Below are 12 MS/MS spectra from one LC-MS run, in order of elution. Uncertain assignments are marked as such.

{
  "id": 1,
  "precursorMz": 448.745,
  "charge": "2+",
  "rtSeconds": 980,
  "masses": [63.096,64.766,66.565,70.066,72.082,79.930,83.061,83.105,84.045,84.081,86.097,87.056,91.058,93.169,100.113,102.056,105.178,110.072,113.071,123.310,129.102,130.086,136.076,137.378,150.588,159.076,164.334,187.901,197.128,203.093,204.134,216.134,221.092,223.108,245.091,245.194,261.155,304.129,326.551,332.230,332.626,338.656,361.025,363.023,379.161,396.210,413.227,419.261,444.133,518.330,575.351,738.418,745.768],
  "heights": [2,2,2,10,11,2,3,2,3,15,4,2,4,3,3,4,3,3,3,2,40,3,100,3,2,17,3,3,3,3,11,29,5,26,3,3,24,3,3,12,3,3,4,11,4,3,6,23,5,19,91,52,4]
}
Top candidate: ASYGVSKGK, probability 99%
Molecular formula: C39H65N11O13; Calculated monoisotopic mass: 895.4763 Da; Share of listed intensity explained: 73%
What each peak is:
mz,ion
72.082,imm(V)
84.081,imm(K-17)
129.102,y1-18
130.086,y1-17
136.076,imm(Y)
159.076,b2
204.134,y2
216.134,internal SK
221.092,internal YG
304.129,b3-18
332.230,y3
379.161,b4
413.227,y8^2+
419.261,y4
518.330,y5
575.351,y6
738.418,y7

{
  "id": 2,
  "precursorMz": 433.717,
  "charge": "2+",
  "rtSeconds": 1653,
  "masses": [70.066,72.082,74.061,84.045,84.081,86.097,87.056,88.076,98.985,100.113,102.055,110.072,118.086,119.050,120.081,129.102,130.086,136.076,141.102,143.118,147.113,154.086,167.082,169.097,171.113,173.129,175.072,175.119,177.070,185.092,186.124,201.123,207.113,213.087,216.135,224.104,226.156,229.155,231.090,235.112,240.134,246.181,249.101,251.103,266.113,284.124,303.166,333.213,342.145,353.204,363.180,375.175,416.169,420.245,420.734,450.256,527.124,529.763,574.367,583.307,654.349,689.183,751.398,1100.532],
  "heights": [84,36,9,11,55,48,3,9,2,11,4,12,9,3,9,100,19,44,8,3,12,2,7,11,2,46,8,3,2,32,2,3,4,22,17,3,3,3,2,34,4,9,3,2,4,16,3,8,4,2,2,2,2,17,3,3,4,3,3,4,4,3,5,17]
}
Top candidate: DPAYSSKV, probability 99%
Molecular formula: C38H59N9O14; Calculated monoisotopic mass: 865.4181 Da; Share of listed intensity explained: 43%
What each peak is:
mz,ion
70.066,imm(P)
72.082,imm(V)
84.081,imm(K-17)
118.086,y1
136.076,imm(Y)
185.092,a2
213.087,b2
229.155,y2-17
246.181,y2
266.113,b3-18
284.124,b3
303.166,internal SSK
333.213,y3
375.175,b7^2+
420.245,y4
583.307,y5
654.349,y6
751.398,y7

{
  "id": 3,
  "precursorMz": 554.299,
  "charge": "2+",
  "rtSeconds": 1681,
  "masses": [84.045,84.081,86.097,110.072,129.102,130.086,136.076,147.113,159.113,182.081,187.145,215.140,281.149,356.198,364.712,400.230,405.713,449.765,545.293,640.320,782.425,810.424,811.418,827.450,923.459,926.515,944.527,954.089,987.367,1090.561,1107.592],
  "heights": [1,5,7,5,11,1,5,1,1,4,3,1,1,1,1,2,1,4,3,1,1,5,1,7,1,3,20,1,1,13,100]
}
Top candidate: RTERNVAVY, probability 90%
Molecular formula: C47H78N16O15; Calculated monoisotopic mass: 1106.5833 Da; Share of listed intensity explained: 61%
What each peak is:
mz,ion
84.045,imm(E-18)
136.076,imm(Y)
182.081,y1
281.149,y2
405.713,b7-17^2+
545.293,precursor-18^2+
640.320,b5-17
810.424,b7-17
827.450,b7
926.515,b8
1107.592,precursor

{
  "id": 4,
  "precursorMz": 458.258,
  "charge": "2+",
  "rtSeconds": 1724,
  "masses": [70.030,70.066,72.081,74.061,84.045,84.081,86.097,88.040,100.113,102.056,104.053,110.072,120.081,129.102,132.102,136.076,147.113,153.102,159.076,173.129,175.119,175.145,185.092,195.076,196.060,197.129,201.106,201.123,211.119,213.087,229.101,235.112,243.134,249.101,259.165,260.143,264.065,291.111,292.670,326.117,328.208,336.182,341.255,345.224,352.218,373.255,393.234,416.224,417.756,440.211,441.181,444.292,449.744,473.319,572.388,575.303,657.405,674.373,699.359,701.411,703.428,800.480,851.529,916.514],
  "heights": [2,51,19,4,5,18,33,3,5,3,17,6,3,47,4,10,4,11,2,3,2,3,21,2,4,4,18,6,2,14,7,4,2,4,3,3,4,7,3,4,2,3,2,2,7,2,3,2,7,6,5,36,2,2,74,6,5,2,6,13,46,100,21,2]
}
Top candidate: DPMKARVV, probability 99%
Molecular formula: C39H70N12O11S; Calculated monoisotopic mass: 914.5008 Da; Share of listed intensity explained: 62%
What each peak is:
mz,ion
70.066,imm(P)
72.081,imm(V)
84.081,imm(K-17)
88.040,a1
104.053,imm(M)
185.092,a2
195.076,b2-18
201.106,internal PM-28
213.087,b2
229.101,internal PM
260.143,internal MK
326.117,b3-18
352.218,y6^2+
373.255,y3
444.292,y4
449.744,precursor-17^2+
572.388,y5
699.359,b6
703.428,y6
800.480,y7

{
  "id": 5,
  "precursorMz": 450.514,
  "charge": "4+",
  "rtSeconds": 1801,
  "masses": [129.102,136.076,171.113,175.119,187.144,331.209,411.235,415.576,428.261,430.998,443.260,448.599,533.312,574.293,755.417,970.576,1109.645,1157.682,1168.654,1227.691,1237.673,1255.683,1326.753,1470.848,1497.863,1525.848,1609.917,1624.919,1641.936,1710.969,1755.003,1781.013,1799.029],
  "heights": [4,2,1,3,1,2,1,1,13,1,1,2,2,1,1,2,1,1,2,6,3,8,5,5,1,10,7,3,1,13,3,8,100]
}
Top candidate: ATRSSAVRLRSSVPGVR, probability 90%
Molecular formula: C74H135N29O23; Calculated monoisotopic mass: 1798.0286 Da; Share of listed intensity explained: 79%
What each peak is:
mz,ion
175.119,y1
331.209,y3
411.235,y4-17
428.261,y4
574.293,b6
970.576,y9
1109.645,y10-17
1168.654,b11-17
1255.683,b12-17
1470.848,y14
1497.863,a15
1525.848,b15
1609.917,y15-17
1624.919,b16
1710.969,y16-17
1799.029,precursor

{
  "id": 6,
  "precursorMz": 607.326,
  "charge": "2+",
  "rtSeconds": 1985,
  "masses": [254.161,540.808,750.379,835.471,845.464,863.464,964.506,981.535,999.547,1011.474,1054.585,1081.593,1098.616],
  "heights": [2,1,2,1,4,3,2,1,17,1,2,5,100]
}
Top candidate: DPRHGRYLTV, probability 60%; alternatively something unlisted, probability 40%
What each peak is:
mz,ion
254.161,internal PR
540.808,y9-18^2+
845.464,y7
1081.593,y9-17
1098.616,y9

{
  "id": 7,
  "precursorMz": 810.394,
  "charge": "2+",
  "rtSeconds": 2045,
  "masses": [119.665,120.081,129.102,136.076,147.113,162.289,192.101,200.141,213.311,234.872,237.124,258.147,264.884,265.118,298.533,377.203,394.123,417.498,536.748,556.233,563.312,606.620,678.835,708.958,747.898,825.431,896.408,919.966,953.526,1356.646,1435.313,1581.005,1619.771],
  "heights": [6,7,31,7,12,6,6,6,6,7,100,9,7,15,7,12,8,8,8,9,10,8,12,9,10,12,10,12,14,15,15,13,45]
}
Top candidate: TYDDATKTFTVTEK, probability 99%
Molecular formula: C71H110N16O27; Calculated monoisotopic mass: 1618.7726 Da; Share of listed intensity explained: 63%
What each peak is:
mz,ion
120.081,imm(F)
129.102,y1-18
136.076,imm(Y)
147.113,y1
237.124,a2
258.147,y2-18
265.118,b2
377.203,y3
394.123,internal YDD
563.312,y10^2+
825.431,y7
896.408,b8
953.526,y8
1619.771,precursor

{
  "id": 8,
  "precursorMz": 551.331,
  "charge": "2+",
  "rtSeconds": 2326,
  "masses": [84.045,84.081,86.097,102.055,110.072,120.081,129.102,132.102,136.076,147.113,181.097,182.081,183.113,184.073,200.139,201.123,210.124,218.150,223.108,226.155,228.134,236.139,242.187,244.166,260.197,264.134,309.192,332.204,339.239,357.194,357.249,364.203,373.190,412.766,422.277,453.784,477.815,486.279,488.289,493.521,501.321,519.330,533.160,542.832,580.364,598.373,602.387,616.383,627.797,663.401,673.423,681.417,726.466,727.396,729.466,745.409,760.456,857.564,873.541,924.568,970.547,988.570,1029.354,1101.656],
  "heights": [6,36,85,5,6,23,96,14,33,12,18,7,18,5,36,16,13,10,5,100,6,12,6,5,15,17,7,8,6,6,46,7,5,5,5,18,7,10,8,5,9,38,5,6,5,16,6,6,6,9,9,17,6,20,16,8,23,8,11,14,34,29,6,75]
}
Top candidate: M(ox)PKIKMPKI, probability 99%
Molecular formula: C50H92N12O11S2; Calculated monoisotopic mass: 1100.6450 Da; Share of listed intensity explained: 45%
What each peak is:
mz,ion
84.081,imm(K-17)
86.097,imm(L/I)
132.102,y1
181.097,b2-64
242.187,y2-18
260.197,y2
309.192,b3-64
339.239,y3-18
357.194,internal KMP
357.249,y3
364.203,b6-18^2+
373.190,b3
422.277,b4-64
477.815,y8^2+
486.279,b4
488.289,y4
501.321,internal KIKM
519.330,precursor-64^2+
598.373,internal PKIKM
616.383,y5
727.396,b6-18
729.466,y6
745.409,b6
857.564,y7
970.547,b8
1101.656,precursor

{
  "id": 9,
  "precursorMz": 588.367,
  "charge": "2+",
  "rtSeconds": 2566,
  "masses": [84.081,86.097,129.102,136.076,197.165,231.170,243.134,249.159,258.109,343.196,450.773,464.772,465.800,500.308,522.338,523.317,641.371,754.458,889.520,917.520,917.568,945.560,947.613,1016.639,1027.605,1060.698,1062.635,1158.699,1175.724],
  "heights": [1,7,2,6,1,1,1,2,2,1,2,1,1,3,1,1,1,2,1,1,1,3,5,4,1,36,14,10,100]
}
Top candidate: DLRRKLYVL, probability 90%
Molecular formula: C54H94N16O13; Calculated monoisotopic mass: 1174.7186 Da; Share of listed intensity explained: 77%
What each peak is:
mz,ion
84.081,imm(K-17)
86.097,imm(L/I)
136.076,imm(Y)
231.170,y2
464.772,b7-17^2+
465.800,y7-17^2+
522.338,y8-17^2+
523.317,b4-18
917.568,a7
945.560,b7
947.613,y7
1027.605,b8-17
1060.698,y8
1175.724,precursor

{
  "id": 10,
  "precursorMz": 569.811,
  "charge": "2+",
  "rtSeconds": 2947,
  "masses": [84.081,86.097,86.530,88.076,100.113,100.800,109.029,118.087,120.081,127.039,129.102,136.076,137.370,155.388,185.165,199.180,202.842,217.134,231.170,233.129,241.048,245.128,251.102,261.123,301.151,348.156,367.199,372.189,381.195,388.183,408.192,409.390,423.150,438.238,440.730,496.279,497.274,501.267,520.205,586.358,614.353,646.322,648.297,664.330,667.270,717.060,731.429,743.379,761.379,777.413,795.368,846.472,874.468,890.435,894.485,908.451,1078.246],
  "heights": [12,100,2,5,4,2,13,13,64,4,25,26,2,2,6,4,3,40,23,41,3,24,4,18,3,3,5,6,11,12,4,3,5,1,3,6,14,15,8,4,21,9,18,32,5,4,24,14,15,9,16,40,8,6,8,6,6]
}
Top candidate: FPYSGDKILV, probability 99%
Molecular formula: C55H83N11O15; Calculated monoisotopic mass: 1137.6070 Da; Share of listed intensity explained: 62%
What each peak is:
mz,ion
84.081,imm(K-17)
86.097,imm(L/I)
118.087,y1
120.081,imm(F)
136.076,imm(Y)
217.134,a2
231.170,y2
233.129,internal PY-28
245.128,b2
251.102,internal YS
261.123,internal PY
301.151,internal GDK
348.156,internal PYS
388.183,internal SGDK
408.192,b3
423.150,internal YSGD
496.279,y9^2+
520.205,internal PYSGD
648.297,internal PYSGDK
667.270,b6
731.429,y7
795.368,b7
890.435,b8-18
894.485,y8
908.451,b8

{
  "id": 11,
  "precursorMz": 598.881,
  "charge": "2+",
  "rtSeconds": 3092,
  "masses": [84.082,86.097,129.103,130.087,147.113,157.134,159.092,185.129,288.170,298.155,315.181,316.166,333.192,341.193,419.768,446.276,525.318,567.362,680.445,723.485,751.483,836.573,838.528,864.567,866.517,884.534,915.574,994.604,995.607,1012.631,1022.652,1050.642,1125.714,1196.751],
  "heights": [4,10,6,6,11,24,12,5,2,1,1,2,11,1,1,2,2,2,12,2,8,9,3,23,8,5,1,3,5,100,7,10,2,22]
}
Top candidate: ALPSRILLWK, probability 99%
Molecular formula: C58H97N15O12; Calculated monoisotopic mass: 1195.7441 Da; Share of listed intensity explained: 93%
What each peak is:
mz,ion
84.082,imm(K-17)
86.097,imm(L/I)
129.103,y1-18
130.087,y1-17
147.113,y1
157.134,a2
159.092,imm(W)
185.129,b2
315.181,y2-18
316.166,y2-17
333.192,y2
341.193,internal PSR
446.276,y3
525.318,b5
567.362,internal PSRIL
680.445,internal PSRILL
723.485,a7
751.483,b7
836.573,a8
864.567,b8
915.574,y7
995.607,y8-17
1012.631,y8
1022.652,a9
1050.642,b9
1125.714,y9
1196.751,precursor

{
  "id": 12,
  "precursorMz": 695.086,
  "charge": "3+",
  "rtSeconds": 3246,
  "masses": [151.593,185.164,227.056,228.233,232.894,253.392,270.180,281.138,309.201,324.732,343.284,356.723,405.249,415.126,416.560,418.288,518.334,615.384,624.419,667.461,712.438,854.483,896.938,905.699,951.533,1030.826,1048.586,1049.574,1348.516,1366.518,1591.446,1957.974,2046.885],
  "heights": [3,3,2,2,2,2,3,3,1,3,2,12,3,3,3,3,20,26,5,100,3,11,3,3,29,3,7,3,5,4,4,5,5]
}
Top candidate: LLPPPLLPPPPPPANARLAAA, probability 60%; alternatively something unlisted, probability 40%
What each peak is:
mz,ion
405.249,internal LPPP
518.334,b5
615.384,internal PPPLLP
854.483,y9
951.533,y10
1048.586,y11

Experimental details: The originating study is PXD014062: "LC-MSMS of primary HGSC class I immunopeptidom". Taxon: Homo sapiens. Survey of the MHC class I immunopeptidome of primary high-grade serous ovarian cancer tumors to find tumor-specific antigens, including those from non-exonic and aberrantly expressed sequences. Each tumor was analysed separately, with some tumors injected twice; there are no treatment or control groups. The sample: material: ovarian tumor tissue; clinical group: high-grade serous ovarian carcinoma; extract: MHC class I immunoprecipitated peptides (W6/32). The peptides were analyzed without enzymatic digestion. Measurements were performed with Q Exactive HF as the instrument.